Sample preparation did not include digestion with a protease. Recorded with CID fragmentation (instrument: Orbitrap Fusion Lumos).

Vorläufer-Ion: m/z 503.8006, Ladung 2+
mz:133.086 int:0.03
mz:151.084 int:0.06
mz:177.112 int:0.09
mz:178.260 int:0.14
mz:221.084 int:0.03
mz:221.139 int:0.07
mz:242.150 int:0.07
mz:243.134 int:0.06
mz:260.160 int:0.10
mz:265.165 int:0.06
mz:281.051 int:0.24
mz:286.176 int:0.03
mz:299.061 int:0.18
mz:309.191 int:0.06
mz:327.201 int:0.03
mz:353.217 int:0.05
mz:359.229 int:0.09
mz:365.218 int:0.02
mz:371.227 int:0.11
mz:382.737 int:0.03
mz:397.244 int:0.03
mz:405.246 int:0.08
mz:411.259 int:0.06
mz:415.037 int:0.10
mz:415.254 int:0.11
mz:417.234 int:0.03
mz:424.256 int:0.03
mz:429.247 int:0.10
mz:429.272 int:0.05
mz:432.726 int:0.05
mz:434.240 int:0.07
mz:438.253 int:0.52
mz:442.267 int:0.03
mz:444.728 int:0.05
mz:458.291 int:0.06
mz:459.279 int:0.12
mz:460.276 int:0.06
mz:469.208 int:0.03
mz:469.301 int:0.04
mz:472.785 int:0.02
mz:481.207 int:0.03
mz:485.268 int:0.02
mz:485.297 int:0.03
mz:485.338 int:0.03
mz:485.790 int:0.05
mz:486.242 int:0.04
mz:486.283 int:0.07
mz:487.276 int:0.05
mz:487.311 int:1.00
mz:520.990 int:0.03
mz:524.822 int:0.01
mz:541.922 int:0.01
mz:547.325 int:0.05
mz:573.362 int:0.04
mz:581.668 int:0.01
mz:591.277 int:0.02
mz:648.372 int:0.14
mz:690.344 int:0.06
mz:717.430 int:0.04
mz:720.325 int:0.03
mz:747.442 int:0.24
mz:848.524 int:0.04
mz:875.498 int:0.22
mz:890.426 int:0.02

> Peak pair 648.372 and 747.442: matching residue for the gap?
Spacing 99.070 -> valine (V), residue mass 99.068.

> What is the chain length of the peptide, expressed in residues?
A total of 9 residues.

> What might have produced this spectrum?
GTFKLTVQL
Confidence in the match: almost certain, 99%

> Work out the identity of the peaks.
y2-H2O: 242.150
y2-NH3: 243.134
y2: 260.160
y3: 359.229
b7-H2O²⁺: 365.218
b8-H2O²⁺: 429.247
b4: 434.240
b8²⁺: 438.253
y4-H2O: 442.267
y4: 460.276
b5: 547.325
y5: 573.362
b6: 648.372
b7: 747.442
y7: 848.524
b8: 875.498

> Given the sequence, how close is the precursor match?
Error in ppm: +0.8 (calculated m/z 503.8002).

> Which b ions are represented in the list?
b4, b5, b6, b7 and b8.